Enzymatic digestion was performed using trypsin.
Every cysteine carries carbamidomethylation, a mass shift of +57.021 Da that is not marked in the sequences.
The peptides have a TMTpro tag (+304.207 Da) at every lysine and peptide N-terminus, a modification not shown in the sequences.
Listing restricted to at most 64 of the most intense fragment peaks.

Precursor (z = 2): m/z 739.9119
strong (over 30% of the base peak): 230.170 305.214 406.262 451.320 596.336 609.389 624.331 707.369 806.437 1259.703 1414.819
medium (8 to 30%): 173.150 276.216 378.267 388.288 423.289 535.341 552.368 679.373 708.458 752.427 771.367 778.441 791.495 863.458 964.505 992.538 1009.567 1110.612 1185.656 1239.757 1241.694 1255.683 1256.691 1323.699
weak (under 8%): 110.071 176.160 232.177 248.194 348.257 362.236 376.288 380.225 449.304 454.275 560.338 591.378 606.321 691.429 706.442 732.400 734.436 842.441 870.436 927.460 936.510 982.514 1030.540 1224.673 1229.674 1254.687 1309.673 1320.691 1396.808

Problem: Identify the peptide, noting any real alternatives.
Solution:
1. TW[+31.9898]M[+15.9949]VGTK (0.90)

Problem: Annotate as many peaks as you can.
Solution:
609.389  y3
451.320  y1
596.336  a2
624.331  b2
707.369  b3-64
406.262  b1
806.437  b4-64
305.214  cleaved tag
552.368  y2
708.458  y4
863.458  b5-64
791.495  y5-64
771.367  b3
535.341  y2-17
964.505  b6-64
378.267  a1
1009.567  y6-64
870.436  b4
842.441  a4
606.321  b2-18
591.378  y3-18
927.460  b5
691.429  y4-17

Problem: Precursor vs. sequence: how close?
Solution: The mass error is -0.2 ppm, as the calculated m/z is 739.9121.